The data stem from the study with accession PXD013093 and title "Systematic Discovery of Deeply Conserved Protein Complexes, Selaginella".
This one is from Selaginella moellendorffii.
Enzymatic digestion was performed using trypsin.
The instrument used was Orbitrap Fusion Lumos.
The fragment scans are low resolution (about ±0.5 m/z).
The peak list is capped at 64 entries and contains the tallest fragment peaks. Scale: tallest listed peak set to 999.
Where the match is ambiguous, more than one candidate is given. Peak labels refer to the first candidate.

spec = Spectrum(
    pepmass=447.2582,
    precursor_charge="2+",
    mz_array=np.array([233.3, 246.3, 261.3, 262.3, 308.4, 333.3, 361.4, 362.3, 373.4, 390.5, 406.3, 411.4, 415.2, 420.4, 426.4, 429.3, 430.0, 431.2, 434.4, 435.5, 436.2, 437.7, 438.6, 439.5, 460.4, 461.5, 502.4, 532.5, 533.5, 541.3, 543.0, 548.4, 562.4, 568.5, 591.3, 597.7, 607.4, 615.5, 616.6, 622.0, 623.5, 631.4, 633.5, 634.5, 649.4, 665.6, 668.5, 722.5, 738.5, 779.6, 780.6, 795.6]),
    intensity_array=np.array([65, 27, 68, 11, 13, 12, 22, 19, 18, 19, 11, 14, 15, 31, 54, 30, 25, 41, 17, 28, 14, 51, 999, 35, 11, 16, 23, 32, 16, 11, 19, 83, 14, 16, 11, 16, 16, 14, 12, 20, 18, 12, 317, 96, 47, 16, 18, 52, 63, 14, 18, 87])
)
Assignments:
532.5  y5
633.5  y6
233.3  a2
438.6  prec-H2O++
634.5  y6 isotope
Proposed peptide: LFTATVNK (medium); or IFTVTGQK (very low)
Measured neutral mass: 892.502 Da